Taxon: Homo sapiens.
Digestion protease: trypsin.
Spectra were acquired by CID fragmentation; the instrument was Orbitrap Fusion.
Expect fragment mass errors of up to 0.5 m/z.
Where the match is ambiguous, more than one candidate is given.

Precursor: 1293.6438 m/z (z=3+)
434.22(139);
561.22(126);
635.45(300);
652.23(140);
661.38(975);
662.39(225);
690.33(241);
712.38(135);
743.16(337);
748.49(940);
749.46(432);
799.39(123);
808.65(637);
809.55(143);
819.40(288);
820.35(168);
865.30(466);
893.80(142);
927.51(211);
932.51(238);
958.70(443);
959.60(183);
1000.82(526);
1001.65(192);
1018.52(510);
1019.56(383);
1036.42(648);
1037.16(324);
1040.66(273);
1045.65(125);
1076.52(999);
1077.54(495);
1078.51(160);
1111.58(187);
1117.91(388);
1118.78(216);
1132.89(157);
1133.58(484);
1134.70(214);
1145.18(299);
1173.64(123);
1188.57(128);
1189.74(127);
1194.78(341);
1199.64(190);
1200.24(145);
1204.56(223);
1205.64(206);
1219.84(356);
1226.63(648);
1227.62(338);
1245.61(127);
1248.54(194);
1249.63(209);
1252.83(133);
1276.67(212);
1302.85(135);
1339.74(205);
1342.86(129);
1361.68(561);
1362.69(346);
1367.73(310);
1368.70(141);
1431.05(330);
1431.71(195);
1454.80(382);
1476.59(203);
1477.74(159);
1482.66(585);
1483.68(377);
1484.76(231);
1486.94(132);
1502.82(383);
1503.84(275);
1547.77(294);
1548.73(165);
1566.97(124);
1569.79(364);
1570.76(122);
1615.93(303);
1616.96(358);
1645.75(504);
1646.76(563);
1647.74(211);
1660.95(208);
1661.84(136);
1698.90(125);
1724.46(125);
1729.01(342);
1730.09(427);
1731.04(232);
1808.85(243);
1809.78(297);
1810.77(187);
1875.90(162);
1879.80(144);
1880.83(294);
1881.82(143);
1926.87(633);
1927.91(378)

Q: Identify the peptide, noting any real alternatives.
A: (+304.21)-C(+57.02)GILPISQESLLLGDVAYYDYQGSLEEQEER, 99%

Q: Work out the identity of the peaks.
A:
- 561.22: y4
- 635.45: b3
- 690.33: y5
- 748.49: b4
- 749.46: b4 iso1
- 819.40: y6
- 820.35: y6 iso1
- 932.51: y7
- 958.70: b6
- 959.60: b6 iso1
- 1000.82: b16(2+)
- 1036.42: b17(2+)
- 1045.65: b7
- 1076.52: y9
- 1077.54: y9 iso1
- 1117.91: b18(2+)
- 1132.89: y19(2+)
- 1173.64: b8
- 1204.56: y10
- 1205.64: y10 iso1
- 1245.61: y21(2+)
- 1302.85: b9
- 1367.73: y11
- 1368.70: y11 iso1
- 1431.05: b23(2+)
- 1482.66: y12
- 1483.68: y12 iso1
- 1502.82: b11
- 1503.84: b11 iso1
- 1615.93: b12
- 1616.96: b12 iso1
- 1645.75: y13
- 1646.76: y13 iso1
- 1698.90: y30-18(2+)
- 1729.01: b13
- 1730.09: b13 iso1
- 1808.85: y14
- 1809.78: y14 iso1
- 1879.80: y15